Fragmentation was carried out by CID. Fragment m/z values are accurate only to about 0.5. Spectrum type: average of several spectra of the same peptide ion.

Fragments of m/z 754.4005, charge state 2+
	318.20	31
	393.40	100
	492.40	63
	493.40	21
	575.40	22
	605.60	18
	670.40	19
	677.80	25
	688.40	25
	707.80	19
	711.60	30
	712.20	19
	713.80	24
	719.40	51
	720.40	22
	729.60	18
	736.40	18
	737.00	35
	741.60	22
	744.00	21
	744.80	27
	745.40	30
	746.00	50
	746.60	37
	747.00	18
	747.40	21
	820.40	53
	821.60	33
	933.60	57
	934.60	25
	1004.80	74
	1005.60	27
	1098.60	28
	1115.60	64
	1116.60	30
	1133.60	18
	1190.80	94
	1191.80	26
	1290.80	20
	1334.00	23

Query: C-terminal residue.
Arginine (R)

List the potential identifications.
#1 M[Oxidation]AVGEALTNLVFAR (99%)

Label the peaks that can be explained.
y3 = 393.40 | y4 = 492.40 | y5 = 605.60 | y6 = 719.40 | y7 = 820.40 | y8 = 933.60 | y9 = 1004.80 | y10 = 1133.60 | y11 = 1190.80 | b3 = 318.20 | b6 = 575.40 | b7 = 688.40 | b11 = 1115.60 | b7-18 = 670.40 | b11-17 = 1098.60 | p-18^2 = 745.40 | y4 isotope = 493.40 | y6 isotope = 720.40 | y7 isotope = 821.60 | y8 isotope = 934.60 | b11 isotope = 1116.60 | y11 isotope = 1191.80